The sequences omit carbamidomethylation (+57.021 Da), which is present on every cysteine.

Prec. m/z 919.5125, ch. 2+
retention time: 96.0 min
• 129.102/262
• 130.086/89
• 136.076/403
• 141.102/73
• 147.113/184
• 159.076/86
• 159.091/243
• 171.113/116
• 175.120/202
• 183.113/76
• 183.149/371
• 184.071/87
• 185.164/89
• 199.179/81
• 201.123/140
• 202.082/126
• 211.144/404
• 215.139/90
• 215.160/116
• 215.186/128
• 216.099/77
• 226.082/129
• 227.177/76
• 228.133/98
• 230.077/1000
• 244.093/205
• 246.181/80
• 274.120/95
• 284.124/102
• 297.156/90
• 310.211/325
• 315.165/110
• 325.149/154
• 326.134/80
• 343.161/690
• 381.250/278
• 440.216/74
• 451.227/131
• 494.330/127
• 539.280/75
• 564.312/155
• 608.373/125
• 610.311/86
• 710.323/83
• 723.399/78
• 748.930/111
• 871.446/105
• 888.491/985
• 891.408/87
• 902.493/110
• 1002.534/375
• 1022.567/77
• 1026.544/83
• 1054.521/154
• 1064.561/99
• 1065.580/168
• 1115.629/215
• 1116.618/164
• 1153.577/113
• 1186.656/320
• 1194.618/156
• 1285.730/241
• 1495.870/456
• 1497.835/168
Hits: {"NDIPIVALNPGGILNW[Trp->Kynurenin]K": "high, 90%"}
Monoisotopic mass: 1837.0098 Da
Matched intensity: 66%
Organism: Ectocarpus siliculosus
Order not shown by the fragments: N1-D2, P10-I13, N15-W16
Marked peaks: 129.102 -> y1-18; 130.086 -> y1-17; 147.113 -> y1; 159.091 -> Imm-W; 171.113 -> int. VA; 183.149 -> int. IP-28; 199.179 -> int. IL-28; 202.082 -> a2; 211.144 -> int. IP; 227.177 -> int. IL; 228.133 -> int. LN; 230.077 -> b2; 310.211 -> int. PIV; 315.165 -> a3; 325.149 -> b3-18; 326.134 -> b3-17; 343.161 -> b3; 381.250 -> int. PIVA; 440.216 -> b4; 451.227 -> y3; 494.330 -> int. PIVAL; 564.312 -> y4; 608.373 -> int. PIVALN; 723.399 -> b7; 888.491 -> y8; 1002.534 -> y9; 1115.629 -> y10; 1186.656 -> y11; 1285.730 -> y12; 1495.870 -> y14

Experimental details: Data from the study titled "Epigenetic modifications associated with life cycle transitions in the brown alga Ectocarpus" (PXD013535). The sample under study is from Ectocarpus siliculosus. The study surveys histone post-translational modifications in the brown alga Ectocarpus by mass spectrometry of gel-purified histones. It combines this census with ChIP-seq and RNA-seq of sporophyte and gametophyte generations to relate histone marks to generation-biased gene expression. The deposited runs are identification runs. Sample details: strain: Ec32; material: histones from isolated nuclei; extract: acid-extracted histones, SDS-PAGE gel band, protease digest. For digestion, trypsin was used. The instrument in this experiment was Q Exactive HF-X; ions were fragmented by HCD.